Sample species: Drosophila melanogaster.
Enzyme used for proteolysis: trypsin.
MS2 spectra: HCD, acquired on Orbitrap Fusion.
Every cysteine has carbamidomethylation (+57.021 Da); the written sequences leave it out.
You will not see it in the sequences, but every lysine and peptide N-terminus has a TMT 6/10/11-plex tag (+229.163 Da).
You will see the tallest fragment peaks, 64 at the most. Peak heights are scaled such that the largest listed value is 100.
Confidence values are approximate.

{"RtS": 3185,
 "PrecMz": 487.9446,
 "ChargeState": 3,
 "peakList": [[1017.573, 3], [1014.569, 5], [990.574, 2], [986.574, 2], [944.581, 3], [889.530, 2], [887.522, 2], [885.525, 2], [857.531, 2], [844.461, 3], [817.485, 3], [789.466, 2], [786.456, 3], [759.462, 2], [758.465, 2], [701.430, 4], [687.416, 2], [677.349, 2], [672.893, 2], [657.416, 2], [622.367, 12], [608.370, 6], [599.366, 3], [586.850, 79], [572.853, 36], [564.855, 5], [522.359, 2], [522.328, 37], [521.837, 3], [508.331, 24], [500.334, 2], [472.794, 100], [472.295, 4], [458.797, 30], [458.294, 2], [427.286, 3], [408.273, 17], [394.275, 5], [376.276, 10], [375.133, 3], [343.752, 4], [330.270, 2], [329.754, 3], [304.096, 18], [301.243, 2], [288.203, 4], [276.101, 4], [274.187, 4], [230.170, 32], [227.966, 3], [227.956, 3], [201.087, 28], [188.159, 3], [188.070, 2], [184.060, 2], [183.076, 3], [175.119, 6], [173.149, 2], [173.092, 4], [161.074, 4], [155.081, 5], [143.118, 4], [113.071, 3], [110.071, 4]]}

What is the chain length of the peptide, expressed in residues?
The peptide has 9 residues.

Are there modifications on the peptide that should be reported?
None to report.

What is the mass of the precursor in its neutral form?
1460.812 Da = 3 × (m/z − 1.00728).

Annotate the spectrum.
343.752: b2 2+ | 408.273: b3 2+ | 944.581: b4 | 472.794: b4 2+ | 522.328: b5 2+ | 586.850: b6 2+ | 622.367: b7 2+ | 201.087: y2-H2O | 301.243: a1 | 230.170: intact tag

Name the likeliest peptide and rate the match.
VKEEVEAEA (prob. 0.99)

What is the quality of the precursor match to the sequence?
-0.6 ppm, based on a calculated m/z of 487.9449.

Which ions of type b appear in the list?
b2, b3, b4, b5, b6 and b7.

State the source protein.
Troponin I (wupA, P36188), residues 261 to 269 (not unique: other genes encoding it, 2).

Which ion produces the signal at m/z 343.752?
Identity of m/z 343.752: b2 2+ - the first 2 residues (VK), charge 2+.